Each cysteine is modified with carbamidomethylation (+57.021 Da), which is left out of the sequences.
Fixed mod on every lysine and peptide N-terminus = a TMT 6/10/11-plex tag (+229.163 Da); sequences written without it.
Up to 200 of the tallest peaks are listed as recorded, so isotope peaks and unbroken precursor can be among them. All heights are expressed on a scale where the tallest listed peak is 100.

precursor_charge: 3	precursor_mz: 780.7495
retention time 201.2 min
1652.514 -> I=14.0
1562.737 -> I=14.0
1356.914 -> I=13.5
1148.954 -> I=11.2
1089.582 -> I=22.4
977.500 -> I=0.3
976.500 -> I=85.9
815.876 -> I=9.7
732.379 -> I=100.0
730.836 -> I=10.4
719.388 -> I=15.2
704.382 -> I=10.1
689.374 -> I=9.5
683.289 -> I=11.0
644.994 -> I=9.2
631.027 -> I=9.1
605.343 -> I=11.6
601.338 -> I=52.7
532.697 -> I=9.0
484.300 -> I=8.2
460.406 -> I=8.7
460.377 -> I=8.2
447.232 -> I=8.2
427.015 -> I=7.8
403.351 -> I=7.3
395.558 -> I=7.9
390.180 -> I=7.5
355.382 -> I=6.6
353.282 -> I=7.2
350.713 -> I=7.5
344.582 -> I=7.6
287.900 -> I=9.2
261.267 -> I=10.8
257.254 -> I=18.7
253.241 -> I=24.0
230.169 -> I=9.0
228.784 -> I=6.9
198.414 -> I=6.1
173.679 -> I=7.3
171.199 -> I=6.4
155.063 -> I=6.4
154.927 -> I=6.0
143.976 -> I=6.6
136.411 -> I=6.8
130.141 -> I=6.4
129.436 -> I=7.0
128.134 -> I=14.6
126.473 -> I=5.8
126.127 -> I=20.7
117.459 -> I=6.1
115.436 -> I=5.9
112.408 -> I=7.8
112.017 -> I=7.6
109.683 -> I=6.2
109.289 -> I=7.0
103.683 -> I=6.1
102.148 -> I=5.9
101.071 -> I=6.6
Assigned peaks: 101.071 [imm Q] | 126.127 [reporter] | 128.134 [reporter] | 130.141 [reporter] | 230.169 [whole tag] | 601.338 [b(3)] | 605.343 [y(3)] | 704.382 [a(4)] | 719.388 [y(4)] | 732.379 [b(4)] | 976.500 [b(6)] | 977.500 [b(6) 13C] | 1089.582 [b(7)]
Match: LEEMPFLQVASFNDNK (prob. 0.90)
Mods: only the fixed ones
Chemical formula: C100[13C]8H168N22[15N]2O31S
Monoisotopic mass: 2339.2237 Da
Error: +1.3 ppm
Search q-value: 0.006
Measured neutral mass: 2339.227 Da
Order not fixed by the main ion series: L1-E3, P5-F6, Q8-F12, D14-K16

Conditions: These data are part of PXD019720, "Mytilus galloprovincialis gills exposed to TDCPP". The sample was prepared from Mytilus galloprovincialis. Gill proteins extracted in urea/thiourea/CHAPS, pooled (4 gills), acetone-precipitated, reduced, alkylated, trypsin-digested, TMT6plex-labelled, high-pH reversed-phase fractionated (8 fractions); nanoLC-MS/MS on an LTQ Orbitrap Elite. Recorded for this sample: run type: fraction series; material: gills; mixed conditions: control, solvent control (acetone) and TDCPP 10 µg/L at 7 and 28 days; extract: high pH reversed-phase peptide fraction; fraction: fraction 6. The digestion used trypsin. The instrument in this experiment was LTQ Orbitrap Elite.